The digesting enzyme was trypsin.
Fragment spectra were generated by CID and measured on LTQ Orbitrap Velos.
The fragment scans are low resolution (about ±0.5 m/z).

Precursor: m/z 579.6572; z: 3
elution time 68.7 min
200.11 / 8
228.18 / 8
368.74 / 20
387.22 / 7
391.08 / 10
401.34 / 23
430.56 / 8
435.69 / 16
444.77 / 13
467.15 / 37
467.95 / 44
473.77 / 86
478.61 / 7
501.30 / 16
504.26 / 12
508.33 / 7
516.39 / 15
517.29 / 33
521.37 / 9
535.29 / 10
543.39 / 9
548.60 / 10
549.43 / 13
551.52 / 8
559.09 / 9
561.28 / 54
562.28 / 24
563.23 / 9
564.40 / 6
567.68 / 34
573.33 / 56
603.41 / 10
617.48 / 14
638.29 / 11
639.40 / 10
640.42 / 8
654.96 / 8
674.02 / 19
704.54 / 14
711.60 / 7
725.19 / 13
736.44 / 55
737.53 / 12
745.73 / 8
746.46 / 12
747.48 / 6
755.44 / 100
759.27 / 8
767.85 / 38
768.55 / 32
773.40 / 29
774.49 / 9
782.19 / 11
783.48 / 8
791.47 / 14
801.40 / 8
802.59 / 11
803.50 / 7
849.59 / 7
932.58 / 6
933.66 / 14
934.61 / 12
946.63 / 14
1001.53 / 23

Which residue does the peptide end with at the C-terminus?
Residue: arginine (R).

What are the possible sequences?
* NIYIVTSPLYGDIIR - 0.99

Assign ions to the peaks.
200.11 a2, 228.18 b2, 368.74 y6^2, 387.22 b7-H2O^2, 401.34 y3, 444.77 b8^2, 473.77 y8^2, 501.30 b9^2, 504.26 b4, 508.33 y9-H2O^2, 516.39 y4, 517.29 y9^2, 567.68 y10^2, 573.33 y5, 603.41 b5, 617.48 y11^2, 674.02 y12^2, 704.54 b6, 736.44 y6, 737.53 y6 isotope, 746.46 y13-H2O^2, 755.44 y13^2, 782.19 b14^2, 791.47 b7, 849.59 y7, 946.63 y8, 1001.53 b9

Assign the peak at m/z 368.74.
The signal at m/z 368.74 corresponds to y6^2, namely the last 6 residues (YGDIIR), charge 2+.

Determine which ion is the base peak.
The peak at m/z 755.44 is y13^2: the last 13 residues (YIVTSPLYGDIIR), charge 2+.

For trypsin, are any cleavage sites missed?
None were missed.

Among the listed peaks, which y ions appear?
y3, y4, y5, y6, y7, y8, y9, y10, y11, y12 and y13.